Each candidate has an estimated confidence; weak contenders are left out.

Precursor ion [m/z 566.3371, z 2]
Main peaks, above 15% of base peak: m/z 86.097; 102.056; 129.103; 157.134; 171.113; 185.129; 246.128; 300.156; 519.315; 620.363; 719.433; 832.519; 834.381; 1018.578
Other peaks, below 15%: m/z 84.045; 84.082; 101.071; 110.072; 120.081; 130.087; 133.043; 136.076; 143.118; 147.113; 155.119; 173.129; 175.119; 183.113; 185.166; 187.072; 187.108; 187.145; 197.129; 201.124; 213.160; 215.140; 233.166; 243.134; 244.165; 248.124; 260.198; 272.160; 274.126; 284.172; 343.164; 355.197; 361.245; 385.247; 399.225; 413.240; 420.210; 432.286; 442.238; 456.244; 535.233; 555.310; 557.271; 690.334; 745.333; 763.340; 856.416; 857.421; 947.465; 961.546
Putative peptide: LGEIVTSATLK, 99%
Molecular formula: C50H90N12O17
Bond coverage: 10 of 10
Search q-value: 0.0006
Neutral mass: 1130.660 Da
What each peak is: 84.05 is immonium E-H2O; 84.08 is immonium K-NH3; 86.10 is immonium L/I; 102.06 is immonium E; 129.10 is y1-H2O; 130.09 is y1-NH3; 143.12 is a2; 147.11 is y1; 171.11 is b2; 173.13 is int(VT-CO); 183.11 is int(VT-H2O); 185.17 is int(IV-CO); 187.07 is int(GE); 187.15 is int(TL-CO); 197.13 is int(TL-H2O); 201.12 is int(VT); 213.16 is int(IV); 215.14 is int(TL); 243.13 is int(EI); 260.20 is y2; 272.16 is a3; 300.16 is b3; 361.25 is y3; 385.25 is a4; 399.23 is int(GEIV); 413.24 is b4; 432.29 is y4; 519.32 is y5; 620.36 is y6; 719.43 is y7; 832.52 is y8; 1018.58 is y10

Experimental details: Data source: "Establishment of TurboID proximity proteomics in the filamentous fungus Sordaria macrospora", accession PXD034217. This sample is of Sordaria macrospora origin. The sample: material: mycelium; medium: Sordaria Westergaard's medium with 50 nM biotin and 40 mg/L arginine; time: 4 days growth; treatment: biotin boost 10 µM, 30 min; extract: biotin affinity purification (Strep-Tactin). Digestion protease: trypsin. Measurements were performed with Q Exactive HF as the instrument. These are deconvoluted peaks, so an ion of higher charge, the precursor included, can appear at its 1+ m/z.